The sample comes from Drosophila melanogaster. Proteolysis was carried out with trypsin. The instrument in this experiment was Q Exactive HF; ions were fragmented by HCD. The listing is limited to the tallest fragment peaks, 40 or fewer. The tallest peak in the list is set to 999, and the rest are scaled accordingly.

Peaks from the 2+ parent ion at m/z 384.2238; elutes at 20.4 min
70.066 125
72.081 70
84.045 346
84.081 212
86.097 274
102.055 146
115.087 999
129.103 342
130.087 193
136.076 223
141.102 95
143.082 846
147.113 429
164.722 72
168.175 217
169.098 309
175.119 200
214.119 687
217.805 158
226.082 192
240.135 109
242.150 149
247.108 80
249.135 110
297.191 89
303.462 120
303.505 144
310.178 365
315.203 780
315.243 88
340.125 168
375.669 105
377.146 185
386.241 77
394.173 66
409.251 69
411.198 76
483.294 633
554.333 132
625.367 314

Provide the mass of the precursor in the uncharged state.
Neutral mass = 2 × (m/z − 1.00728) = 766.433 Da.

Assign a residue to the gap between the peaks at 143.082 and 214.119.
Difference 71.037, in line with alanine (A) (residue mass 71.037).

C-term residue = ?
Lysine, written K.

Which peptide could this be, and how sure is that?
AAAAPAPAK
Probability: 99%
Could also be: none close

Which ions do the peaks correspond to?
115.087 (a2), 143.082 (b2), 315.203 (y3), 214.119 (b3), 483.294 (y5), 147.113 (y1), 129.103 (y1-H2O), 625.367 (y7), 169.098 (int AP), 84.081 (immonium K-NH3), 130.087 (y1-NH3), 242.150 (y5^2), 554.333 (y6), 70.066 (immonium P), 240.135 (int AAP), 141.102 (int AP-CO), 297.191 (y3-H2O), 386.241 (y4)

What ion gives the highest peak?
The ion a2 gives the peak at m/z 115.087; it corresponds to the first 2 residues (AA), charge 1+, minus CO.